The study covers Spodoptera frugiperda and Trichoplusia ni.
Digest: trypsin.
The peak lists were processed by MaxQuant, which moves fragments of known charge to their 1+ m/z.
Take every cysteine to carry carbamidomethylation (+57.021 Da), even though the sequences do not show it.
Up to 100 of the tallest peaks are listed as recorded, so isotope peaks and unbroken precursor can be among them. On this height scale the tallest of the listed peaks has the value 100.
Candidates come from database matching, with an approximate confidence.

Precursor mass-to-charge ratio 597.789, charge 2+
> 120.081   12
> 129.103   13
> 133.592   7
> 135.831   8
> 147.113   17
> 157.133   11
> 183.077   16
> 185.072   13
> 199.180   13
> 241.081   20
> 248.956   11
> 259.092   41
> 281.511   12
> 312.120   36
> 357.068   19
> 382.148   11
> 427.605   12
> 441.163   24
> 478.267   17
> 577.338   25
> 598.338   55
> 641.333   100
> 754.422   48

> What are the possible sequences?
(-17.03)-QAEELYM(+15.99)ALK
Chance of being right: 0.99

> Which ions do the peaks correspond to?
- y1, 147.113
- y4, 478.267
- y5, 641.333
- y6, 754.422
- b2, 183.077
- b3, 312.120
- b4, 441.163
- y1-18, 129.103
- y5-64, 577.338
- int. EE-18, 241.081
- int. EE, 259.092

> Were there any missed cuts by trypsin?
No, none.

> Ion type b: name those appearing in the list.
b2, b3 and b4.